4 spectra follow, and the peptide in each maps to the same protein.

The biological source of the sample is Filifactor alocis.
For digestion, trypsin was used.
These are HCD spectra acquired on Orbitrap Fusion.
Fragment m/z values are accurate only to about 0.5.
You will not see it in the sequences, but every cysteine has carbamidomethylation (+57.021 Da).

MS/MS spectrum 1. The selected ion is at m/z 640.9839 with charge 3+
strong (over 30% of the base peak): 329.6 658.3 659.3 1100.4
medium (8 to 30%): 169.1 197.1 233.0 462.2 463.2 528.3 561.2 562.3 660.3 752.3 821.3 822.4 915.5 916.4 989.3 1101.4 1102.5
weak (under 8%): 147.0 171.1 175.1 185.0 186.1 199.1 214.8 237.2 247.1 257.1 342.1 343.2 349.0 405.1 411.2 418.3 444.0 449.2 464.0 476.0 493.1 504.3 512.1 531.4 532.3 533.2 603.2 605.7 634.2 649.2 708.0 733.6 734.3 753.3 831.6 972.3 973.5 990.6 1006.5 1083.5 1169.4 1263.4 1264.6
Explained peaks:
- y1, 175.1
- y2-17, 257.1
- y6^2, 329.6
- y7^2, 411.2
- y4, 462.2
- y5, 561.2
- b5-17, 634.2
- y6, 658.3
- y6 isotope, 659.3
- b6-18, 734.3
- b6, 752.3
- b6 isotope, 753.3
- y7, 821.3
- y7 isotope, 822.4
- b7, 915.5
- b8, 972.3
- y9-17, 989.3
- y9, 1006.5
- b9, 1100.4
- b9 isotope, 1101.4
- y10, 1169.4
- b10, 1263.4
Top candidate: KYLMDTYGQYPVGMVR (confident, 99%)

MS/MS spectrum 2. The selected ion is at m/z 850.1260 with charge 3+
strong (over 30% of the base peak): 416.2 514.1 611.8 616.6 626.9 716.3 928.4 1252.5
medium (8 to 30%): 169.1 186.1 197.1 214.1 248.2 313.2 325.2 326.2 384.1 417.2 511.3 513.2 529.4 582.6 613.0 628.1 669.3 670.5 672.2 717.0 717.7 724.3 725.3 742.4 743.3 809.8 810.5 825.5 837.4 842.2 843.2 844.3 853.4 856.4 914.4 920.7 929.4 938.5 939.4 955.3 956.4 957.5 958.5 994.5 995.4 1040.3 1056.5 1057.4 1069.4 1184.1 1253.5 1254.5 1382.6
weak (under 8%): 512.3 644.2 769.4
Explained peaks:
- a2, 186.1
- b2, 214.1
- y2, 248.2
- b3, 313.2
- y4, 416.2
- y4 isotope, 417.2
- y5-18, 511.3
- y5-18 isotope, 512.3
- y5, 529.4
- y13^2, 626.9
- y8-18, 724.3
- y8-17, 725.3
- y8, 742.4
- y8 isotope, 743.3
- y9-18, 853.4
- y10, 928.4
- y10 isotope, 929.4
- b10-17, 938.5
- b10-17 isotope, 939.4
- b10, 955.3
- y11, 1056.5
- y11 isotope, 1057.4
- y13, 1252.5
- y13 isotope, 1253.5
Top candidate: NVVDANTAGIIVEPVQGEGGVIPATK (confident, 99%)

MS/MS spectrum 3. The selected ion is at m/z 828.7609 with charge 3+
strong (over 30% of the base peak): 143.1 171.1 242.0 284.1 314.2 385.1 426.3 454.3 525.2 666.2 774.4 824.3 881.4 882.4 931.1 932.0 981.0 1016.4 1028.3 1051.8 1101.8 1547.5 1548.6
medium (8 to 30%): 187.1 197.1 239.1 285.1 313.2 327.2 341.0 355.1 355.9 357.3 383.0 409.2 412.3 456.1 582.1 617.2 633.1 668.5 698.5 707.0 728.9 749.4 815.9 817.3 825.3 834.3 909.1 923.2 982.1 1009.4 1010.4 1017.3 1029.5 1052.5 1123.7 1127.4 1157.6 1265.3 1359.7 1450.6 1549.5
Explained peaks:
- a2, 143.1
- b2, 171.1
- b3, 284.1
- a4, 355.1
- b4, 383.0
- y3, 409.2
- b5, 454.3
- b6, 525.2
- y5, 666.2
- y11^2, 668.5
- b15^2, 728.9
- y13^2, 774.4
- y14^2, 824.3
- y7 or y15^2, 881.4
- y16^2, 931.1
- y8-18, 1010.4
- y18^2, 1016.4
- y8, 1028.3
- y8 isotope, 1029.5
- y19^2, 1051.8
- y9, 1127.4
- y21^2, 1157.6
- y12, 1450.6
- y13, 1547.5
- y13 isotope, 1548.6
Top candidate: GLIVAAVVDVPDAHVFTNPCFDK (confident, 99%)

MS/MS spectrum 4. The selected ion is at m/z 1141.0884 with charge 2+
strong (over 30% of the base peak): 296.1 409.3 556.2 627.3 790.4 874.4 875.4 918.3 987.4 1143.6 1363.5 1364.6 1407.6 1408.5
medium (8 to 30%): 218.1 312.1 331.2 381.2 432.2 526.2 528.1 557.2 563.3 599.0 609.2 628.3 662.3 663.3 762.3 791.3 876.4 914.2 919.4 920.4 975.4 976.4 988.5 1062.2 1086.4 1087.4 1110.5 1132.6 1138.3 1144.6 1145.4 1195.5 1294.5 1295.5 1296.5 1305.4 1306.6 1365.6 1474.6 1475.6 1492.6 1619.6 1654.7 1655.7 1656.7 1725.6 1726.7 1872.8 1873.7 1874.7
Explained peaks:
- y2, 218.1
- b3, 296.1
- y3, 331.2
- a4, 381.2
- b4, 409.3
- y4, 432.2
- a5, 528.1
- b5, 556.2
- b5 isotope, 557.2
- y5, 563.3
- b6-18, 609.2
- b6, 627.3
- b6 isotope, 628.3
- y6, 662.3
- y6 isotope, 663.3
- a7, 762.3
- b7, 790.4
- b7 isotope, 791.3
- y8, 874.4
- y8 isotope, 875.4
- b8, 918.3
- b9, 975.4
- b9 isotope, 976.4
- y9, 987.4
- y9 isotope, 988.5
- y19^2, 1062.2
- y10, 1086.4
- a10, 1110.5
- b10, 1138.3
- y11, 1143.6
- y11 isotope, 1144.6
- b11, 1195.5
- b12, 1294.5
- b12 isotope, 1295.5
- y13, 1363.5
- y13 isotope, 1364.6
- b13, 1407.6
- b13 isotope, 1408.5
- y14-17, 1474.6
- b15, 1619.6
- y15, 1654.7
- y15 isotope, 1655.7
- y16, 1725.6
- y16 isotope, 1726.7
- y17, 1872.8
- y17 isotope, 1873.7
Top candidate: TGHLFAYQGYGVIPDVMTLAK (confident, 99%)

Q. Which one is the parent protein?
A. Acetylornithine aminotransferase (argD, D6GTY0).

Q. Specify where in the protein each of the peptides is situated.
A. KYLMDTYGQYPVGMVR (17-32), NVVDANTAGIIVEPVQGEGGVIPATK (183-208), TGHLFAYQGYGVIPDVMTLAK (237-257), GLIVAAVVDVPDAHVFTNPCFDK (341-363).

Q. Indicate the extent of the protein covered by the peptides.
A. 86 of the 404 residues, or 21%.